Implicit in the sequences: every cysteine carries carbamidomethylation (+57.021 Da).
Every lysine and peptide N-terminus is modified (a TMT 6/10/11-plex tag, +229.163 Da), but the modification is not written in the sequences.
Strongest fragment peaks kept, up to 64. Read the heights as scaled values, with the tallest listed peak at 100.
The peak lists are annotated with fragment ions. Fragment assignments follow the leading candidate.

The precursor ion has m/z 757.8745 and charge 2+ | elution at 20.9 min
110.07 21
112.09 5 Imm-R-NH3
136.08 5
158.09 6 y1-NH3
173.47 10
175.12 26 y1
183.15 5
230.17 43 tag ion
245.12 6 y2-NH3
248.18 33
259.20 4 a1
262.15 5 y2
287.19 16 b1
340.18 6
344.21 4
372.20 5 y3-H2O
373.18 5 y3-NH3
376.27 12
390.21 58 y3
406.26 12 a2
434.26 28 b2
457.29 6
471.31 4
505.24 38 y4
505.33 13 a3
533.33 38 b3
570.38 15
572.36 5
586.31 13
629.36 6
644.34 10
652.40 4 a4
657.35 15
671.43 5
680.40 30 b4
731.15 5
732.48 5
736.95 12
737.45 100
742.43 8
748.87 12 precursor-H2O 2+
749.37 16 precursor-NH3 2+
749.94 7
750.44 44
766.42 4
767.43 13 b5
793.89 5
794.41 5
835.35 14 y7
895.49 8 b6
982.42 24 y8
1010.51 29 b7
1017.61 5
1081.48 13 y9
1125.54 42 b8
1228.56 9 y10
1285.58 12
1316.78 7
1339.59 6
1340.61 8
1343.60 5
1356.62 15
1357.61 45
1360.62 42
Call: GFVFSQDDQSR
Reliability: 0.99
Other contenders: -
Formula: C63[13C]4H100N17[15N]O22; Precursor mass error: -1.3 ppm; Matched intensity: 50%; Protein match: CASTOR ACT domain-containing protein (CTHT_0029260, G0S838); Protein positions: 150-160; Measured neutral mass: 1513.734 Da

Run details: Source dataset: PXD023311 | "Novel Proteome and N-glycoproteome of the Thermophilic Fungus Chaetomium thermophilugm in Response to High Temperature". organism=Thermochaetoides thermophila. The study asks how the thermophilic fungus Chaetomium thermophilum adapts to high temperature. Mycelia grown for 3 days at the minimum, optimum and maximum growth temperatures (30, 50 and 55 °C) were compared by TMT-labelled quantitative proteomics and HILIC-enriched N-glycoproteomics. Conditions of this sample: strain: CGMCC 3.17990; material: mycelium; medium: CCM medium; time: 3 days growth; temperature: 30, 50 and 55 °C mixed in one TMT set; fraction: 17. Enzyme used for proteolysis: trypsin. For these measurements the instrument was Q Exactive Plus and fragmentation was done by HCD.